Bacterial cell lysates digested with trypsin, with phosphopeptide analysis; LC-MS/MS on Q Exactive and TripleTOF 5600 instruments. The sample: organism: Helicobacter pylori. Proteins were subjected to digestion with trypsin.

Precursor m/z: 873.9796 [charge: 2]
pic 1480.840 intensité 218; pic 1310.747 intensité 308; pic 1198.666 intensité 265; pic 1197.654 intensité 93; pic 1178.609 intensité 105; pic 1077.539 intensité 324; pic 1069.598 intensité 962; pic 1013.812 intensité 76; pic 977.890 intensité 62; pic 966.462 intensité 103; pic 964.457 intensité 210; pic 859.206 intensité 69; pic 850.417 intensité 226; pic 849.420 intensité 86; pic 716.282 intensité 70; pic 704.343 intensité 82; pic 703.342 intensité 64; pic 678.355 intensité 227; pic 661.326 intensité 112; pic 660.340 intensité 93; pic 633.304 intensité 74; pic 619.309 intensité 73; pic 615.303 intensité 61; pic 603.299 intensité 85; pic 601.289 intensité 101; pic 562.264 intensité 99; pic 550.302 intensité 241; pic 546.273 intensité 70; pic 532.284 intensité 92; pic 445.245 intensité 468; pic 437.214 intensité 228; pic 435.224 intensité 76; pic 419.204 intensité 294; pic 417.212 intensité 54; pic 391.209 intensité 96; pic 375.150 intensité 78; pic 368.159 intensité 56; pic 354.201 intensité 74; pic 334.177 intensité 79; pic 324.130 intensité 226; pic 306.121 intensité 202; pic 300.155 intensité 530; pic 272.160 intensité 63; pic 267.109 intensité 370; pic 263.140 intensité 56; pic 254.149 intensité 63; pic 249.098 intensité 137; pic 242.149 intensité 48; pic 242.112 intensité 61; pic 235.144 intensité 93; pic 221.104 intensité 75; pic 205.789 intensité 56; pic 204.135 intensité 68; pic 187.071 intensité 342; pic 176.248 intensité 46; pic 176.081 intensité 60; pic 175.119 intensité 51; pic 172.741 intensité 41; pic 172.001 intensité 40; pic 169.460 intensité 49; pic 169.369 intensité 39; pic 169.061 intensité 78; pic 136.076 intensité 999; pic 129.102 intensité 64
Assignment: EHGLLQPVLVVSENGR, high
Modified residues: none
Precursor mass error: +1.3 ppm
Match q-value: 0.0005
Source protein: Probable chromosome-partitioning protein ParB (parB, O25758)
Species: Helicobacter pylori
Residues whose order the peaks leave open: E1-H2, P7-V10, S12-G15
What each peak is:
m/z 175.12: y1
m/z 562.26: y5
m/z 661.33: y6
m/z 1069.60: y10
m/z 1197.65: y11
m/z 1310.75: y12
m/z 1480.84: y14
m/z 267.11: b2
m/z 324.13: b3
m/z 437.21: b4
m/z 550.30: b5
m/z 678.36: b6
m/z 249.10: b2-H2O
m/z 306.12: b3-H2O
m/z 419.20: b4-H2O
m/z 532.28: b5-H2O
m/z 660.34: b6-H2O